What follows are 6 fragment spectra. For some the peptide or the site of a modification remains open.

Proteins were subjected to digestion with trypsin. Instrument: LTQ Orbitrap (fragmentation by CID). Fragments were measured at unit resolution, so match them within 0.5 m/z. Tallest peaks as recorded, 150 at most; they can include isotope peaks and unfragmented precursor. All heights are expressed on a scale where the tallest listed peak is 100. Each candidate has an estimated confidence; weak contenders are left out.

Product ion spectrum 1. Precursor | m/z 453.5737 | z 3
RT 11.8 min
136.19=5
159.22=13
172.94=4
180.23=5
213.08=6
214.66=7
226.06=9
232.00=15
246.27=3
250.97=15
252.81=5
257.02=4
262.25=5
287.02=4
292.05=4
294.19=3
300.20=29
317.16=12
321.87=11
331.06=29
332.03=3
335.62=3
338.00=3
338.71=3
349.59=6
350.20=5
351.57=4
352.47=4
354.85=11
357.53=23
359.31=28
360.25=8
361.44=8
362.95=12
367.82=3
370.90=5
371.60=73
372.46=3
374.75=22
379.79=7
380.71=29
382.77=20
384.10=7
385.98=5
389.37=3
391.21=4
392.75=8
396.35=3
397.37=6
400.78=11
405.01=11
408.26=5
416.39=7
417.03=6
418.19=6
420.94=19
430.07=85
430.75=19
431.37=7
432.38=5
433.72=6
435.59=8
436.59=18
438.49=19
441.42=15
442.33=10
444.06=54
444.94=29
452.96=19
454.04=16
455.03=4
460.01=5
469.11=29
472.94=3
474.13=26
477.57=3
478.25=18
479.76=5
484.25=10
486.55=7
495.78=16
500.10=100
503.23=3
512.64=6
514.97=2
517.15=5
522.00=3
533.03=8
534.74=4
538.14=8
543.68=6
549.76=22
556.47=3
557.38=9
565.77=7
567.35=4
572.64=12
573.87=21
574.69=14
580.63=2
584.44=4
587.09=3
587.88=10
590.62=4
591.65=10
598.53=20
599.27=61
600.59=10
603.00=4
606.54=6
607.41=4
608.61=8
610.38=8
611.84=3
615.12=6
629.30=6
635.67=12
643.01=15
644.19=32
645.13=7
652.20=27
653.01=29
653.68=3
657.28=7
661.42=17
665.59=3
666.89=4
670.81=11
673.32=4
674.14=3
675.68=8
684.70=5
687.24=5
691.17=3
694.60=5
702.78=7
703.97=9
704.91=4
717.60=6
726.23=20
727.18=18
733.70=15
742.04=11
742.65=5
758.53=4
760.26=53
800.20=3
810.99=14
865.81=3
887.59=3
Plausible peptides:
  EDRVEIIGSQGR	highly likely
Peak assignments:
| m/z | ion |
|---|---|
| 232.00 | y2+ |
| 371.60 | b6++ |
| 430.07 | y8++ |
| 500.10 | b4+ or b9++ |
| 629.30 | b5+ |

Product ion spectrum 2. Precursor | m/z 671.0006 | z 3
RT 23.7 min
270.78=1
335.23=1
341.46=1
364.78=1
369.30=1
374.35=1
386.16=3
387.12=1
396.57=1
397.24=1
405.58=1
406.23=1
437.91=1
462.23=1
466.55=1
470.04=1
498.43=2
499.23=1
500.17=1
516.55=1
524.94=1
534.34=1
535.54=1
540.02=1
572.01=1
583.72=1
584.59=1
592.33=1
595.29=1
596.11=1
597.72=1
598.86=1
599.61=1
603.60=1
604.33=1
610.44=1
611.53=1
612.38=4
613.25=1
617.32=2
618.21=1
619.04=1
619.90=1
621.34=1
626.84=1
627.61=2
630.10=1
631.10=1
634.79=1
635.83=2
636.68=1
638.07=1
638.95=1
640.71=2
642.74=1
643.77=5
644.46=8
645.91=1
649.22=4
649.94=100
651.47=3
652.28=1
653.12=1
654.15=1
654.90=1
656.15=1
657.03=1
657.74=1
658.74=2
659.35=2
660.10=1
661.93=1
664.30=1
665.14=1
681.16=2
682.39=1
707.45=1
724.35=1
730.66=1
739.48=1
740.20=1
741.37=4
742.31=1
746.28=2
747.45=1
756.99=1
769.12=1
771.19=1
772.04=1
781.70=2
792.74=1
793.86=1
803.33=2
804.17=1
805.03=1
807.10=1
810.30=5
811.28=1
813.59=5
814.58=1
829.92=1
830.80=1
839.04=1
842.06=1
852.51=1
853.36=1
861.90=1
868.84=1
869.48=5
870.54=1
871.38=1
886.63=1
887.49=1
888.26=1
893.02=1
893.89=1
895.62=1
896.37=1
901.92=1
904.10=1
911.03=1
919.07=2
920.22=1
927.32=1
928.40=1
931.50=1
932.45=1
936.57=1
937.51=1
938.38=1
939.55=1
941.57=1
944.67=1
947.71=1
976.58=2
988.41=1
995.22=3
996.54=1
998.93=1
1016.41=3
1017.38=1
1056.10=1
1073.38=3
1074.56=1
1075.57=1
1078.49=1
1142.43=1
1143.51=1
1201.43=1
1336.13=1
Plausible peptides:
  SAGYVSPFGEM(ox)VANDILPK	about even
Peak assignments:
| m/z | ion |
|---|---|
| 612.38 | b12-H2O++ |
| 681.16 | y6-H2O+ |
| 869.48 | y8+ |
| 870.54 | y8+ 13C |
| 995.22 | b10+ |
| 1016.41 | y9+ |
| 1017.38 | y9+ 13C |

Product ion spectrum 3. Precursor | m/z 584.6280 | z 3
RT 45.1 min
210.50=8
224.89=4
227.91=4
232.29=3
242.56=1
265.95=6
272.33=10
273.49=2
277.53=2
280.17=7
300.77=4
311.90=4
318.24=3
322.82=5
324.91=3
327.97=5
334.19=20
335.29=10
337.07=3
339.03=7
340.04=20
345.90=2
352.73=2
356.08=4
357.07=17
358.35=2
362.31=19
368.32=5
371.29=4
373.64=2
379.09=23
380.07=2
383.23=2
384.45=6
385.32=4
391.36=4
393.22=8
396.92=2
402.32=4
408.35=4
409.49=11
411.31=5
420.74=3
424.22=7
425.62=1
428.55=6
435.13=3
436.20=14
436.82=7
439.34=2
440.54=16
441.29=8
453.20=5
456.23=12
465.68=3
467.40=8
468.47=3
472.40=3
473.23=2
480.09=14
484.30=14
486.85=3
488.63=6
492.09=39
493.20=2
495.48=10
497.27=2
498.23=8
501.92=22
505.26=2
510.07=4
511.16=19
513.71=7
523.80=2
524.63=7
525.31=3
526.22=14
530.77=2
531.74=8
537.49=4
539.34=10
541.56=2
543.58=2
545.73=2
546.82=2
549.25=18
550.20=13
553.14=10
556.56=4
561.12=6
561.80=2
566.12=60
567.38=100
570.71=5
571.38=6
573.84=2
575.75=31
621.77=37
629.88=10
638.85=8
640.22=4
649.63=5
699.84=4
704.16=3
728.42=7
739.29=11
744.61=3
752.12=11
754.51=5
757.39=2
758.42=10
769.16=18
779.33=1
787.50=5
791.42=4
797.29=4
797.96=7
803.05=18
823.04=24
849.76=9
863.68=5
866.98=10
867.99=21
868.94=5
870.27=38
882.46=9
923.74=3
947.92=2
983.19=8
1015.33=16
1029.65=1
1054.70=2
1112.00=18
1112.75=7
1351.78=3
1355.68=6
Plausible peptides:
  VVSVGPDDTLM(ox)TAFQR	highly likely
Peak assignments:
| m/z | ion |
|---|---|
| 357.07 | a4+ |
| 436.20 | b9++ |
| 492.09 | y8++ or b10++ |
| 511.16 | a6+ |
| 539.34 | b6+ |
| 566.12 | b11++ |
| 752.12 | y6-NH3+ |
| 769.16 | y6+ or b8+ |
| 870.27 | b9+ |
| 882.46 | y7+ |

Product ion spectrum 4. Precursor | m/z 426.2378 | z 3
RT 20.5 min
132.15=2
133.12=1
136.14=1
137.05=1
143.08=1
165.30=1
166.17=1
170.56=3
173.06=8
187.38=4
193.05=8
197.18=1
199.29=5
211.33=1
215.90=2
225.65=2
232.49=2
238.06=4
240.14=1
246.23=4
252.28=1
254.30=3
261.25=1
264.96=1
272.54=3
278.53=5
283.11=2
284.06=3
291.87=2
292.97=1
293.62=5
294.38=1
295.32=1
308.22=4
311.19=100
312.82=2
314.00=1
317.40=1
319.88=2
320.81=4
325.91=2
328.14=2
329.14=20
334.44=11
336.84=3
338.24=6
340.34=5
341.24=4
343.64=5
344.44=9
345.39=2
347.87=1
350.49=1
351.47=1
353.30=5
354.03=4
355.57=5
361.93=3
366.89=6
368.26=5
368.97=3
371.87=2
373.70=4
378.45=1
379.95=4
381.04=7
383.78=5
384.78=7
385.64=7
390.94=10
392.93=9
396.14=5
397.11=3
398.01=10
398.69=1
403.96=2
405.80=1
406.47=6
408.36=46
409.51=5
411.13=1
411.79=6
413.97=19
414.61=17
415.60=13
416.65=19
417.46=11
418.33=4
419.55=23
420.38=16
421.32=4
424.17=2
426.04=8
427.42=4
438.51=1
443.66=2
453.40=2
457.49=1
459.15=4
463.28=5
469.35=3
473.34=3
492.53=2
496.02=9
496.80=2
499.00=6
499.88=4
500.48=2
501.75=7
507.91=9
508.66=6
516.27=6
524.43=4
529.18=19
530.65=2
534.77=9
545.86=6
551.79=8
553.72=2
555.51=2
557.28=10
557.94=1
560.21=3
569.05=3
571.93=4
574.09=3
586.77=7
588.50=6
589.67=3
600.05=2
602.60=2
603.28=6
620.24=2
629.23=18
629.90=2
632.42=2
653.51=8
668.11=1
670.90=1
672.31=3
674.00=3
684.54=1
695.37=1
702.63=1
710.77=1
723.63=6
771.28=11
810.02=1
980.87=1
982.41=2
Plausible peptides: not identified

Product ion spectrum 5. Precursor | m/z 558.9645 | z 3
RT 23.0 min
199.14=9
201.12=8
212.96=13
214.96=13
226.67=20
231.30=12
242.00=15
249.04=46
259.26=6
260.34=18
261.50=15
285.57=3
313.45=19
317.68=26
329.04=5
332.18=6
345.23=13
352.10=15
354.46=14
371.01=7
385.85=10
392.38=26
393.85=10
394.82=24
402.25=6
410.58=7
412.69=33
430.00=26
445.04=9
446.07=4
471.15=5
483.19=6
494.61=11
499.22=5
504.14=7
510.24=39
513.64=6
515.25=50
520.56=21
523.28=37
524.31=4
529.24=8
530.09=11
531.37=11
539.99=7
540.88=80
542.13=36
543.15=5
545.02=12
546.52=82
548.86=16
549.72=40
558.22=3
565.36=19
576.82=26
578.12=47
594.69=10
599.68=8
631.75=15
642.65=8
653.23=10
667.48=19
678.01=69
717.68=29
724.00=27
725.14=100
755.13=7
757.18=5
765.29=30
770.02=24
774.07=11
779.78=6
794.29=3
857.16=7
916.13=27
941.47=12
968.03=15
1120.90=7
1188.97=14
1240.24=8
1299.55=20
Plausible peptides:
  IQAVAFPQARMADEK	about even
Peak assignments:
| m/z | ion |
|---|---|
| 259.26 | y2-NH3+ |
| 410.58 | y7++ |
| 483.19 | b5+ |
| 523.28 | y9++ |
| 717.68 | y13++ |
| 765.29 | b14++ |

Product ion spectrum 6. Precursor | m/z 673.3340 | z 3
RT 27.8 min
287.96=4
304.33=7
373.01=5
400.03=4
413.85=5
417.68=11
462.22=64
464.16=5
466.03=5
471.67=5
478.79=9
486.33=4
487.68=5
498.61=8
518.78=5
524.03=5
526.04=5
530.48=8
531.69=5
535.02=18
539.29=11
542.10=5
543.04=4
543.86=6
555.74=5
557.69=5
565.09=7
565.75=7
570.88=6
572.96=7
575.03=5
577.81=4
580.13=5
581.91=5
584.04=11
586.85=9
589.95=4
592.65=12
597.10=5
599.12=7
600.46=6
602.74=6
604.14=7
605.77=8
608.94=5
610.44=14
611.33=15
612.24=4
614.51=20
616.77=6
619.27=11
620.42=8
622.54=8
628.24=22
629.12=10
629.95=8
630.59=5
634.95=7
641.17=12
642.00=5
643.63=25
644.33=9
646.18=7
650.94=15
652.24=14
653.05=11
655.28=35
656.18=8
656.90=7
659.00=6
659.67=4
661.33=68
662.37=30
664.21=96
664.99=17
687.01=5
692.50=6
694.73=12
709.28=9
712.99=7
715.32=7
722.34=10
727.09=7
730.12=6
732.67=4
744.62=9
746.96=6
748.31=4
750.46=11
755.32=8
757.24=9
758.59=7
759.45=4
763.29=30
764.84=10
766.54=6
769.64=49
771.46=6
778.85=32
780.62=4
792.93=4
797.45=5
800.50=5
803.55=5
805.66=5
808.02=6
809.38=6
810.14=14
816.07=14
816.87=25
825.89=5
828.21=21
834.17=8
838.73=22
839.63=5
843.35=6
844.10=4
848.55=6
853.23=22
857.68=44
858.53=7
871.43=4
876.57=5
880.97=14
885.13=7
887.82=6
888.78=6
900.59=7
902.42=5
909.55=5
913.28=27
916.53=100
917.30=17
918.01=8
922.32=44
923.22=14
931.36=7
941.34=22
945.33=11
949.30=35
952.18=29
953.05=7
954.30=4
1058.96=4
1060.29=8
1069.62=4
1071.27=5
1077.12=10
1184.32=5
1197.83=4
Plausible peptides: not identified